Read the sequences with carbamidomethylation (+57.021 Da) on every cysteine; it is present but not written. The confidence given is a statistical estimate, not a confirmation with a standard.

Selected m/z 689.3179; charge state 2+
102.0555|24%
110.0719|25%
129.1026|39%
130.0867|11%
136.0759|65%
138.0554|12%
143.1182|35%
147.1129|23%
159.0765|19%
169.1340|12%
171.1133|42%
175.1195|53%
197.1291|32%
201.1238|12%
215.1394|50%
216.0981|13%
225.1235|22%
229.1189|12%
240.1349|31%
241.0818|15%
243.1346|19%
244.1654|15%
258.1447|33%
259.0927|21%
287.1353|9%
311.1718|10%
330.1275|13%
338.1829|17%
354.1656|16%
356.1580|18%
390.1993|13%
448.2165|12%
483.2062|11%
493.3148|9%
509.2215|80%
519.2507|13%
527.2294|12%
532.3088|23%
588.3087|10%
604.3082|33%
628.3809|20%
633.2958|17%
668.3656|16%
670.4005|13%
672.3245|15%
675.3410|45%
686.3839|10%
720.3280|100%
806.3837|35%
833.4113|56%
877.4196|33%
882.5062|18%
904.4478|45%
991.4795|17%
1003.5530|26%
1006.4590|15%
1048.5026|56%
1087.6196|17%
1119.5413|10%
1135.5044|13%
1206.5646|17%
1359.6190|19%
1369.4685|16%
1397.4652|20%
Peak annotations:
* 147.1129 = y1 +K
* 604.3082 = y5
* 675.3410 = y6 +A
* 806.3837 = y7 +M
* 877.4196 = y8 +A
* 1006.4590 = y9 +E
* 1135.5044 = y10 +E
* 243.1346 = b2 +EL
* 129.1026 = y1-H2O
* 130.0867 = y1-NH3
* 225.1235 = b2-H2O
* 354.1656 = b3-H2O
* 483.2062 = b4-H2O
* 102.0555 = a1
* 215.1394 = a2
* 330.1275 = internal-EEA
Best hit: ELEEAMAGERDK
ID confidence: secure, 99%
Formula: C55H92N16O23S | Calculated monoisotopic mass: 1376.6242 Da | Mass error: -2.1 ppm | Matched intensity: 25% | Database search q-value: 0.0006 | From protein: Lamin-B2 (LMNB2, Q03252) | Precursor neutral mass: 1376.621 Da

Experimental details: Origin (species): Homo sapiens. Experimental condition: strain: HCT116 RAD21-mAID-mClover OsTIR1; material: chromatin-bound protein immunoprecipitate. Digestion enzyme: trypsin. The instrument in this experiment was Q Exactive. Fragment peaks have been charge-reduced to 1+ wherever their charge could be determined.